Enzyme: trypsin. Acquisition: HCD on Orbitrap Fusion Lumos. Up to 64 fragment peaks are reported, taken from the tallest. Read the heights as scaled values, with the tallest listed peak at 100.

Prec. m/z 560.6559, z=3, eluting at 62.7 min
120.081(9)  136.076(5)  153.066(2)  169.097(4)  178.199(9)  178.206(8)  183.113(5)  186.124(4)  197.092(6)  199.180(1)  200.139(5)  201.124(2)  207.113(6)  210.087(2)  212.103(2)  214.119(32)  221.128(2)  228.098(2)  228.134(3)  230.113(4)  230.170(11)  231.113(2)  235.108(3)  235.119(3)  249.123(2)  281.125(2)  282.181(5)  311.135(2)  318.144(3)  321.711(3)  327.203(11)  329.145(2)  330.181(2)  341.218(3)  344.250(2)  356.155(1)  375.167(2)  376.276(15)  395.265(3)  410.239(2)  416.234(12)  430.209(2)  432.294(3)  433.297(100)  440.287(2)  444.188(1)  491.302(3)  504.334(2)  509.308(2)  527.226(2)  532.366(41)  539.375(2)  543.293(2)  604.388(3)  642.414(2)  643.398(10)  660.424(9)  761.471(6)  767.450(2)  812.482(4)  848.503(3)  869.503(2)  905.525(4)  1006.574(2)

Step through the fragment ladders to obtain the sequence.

Precursor m/z = 560.6559, charge = 3+, neutral mass = 1678.946 Da.

The y series is read from the C-terminus and starts from water plus a proton (19.018):
y1 376.276: +357.258 = K(+229.16)
y2 433.297: +57.021 = G
y3 532.366: +99.069 = V
y4 660.424: +128.058 = Q
y5 761.471: +101.047 = T
y6 848.503: +87.032 = S
y7 905.525: +57.022 = G
y8 1006.574: +101.049 = T
MH+ - last y ion: 673.38 = an unresolved gap

From the N-terminus, the b series, with one proton (1.007) as its origin:
b2 214.119: +213.112 = maybe G + R, or N + V; order not shown
b3 327.203: +113.084 = L/I
b4 440.287: +113.084 = L/I

b 440.287 plus y 1006.574 differs from the neutral mass plus two protons by 234.10 = maybe A + Y, or F + S, or H + P; order not shown

Reading, N- to C-terminus: {213.112}LL{234.10}TGSTQVGK(tmt) (unresolved stretches are given as masses). Mass does not tell L from I, so L stands for either.

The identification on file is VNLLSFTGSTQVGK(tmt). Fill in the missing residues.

213.112: VN, 213.111 by calculation
234.10: SF, 234.100 by calculation
Peptide mass: 1678.946 Da (calculated).

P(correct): 99%
Matched peaks:
imm F: 120.081
LS-H2O internal: 183.113
a2+: 186.124
b2-NH3+: 197.092
NL-CO internal: 200.139
LS internal: 201.124
SF-CO internal: 207.113
TQ-H2O internal: 212.103
b2+: 214.119
FT-CO internal: 221.128
NL internal: 228.134
TQ internal: 230.113
cleaved tag: 230.170
FT-H2O internal: 231.113
SF internal: 235.108
FT internal: 249.123
b3+: 327.203
NLL internal: 341.218
y1+: 376.276
y2+: 433.297
b4+: 440.287
b5-H2O+: 509.308
y3+: 532.366
y4-H2O+: 642.414
y4-NH3+: 643.398
y4+: 660.424
y5+: 761.471
y6+: 848.503
y7+: 905.525
y8+: 1006.574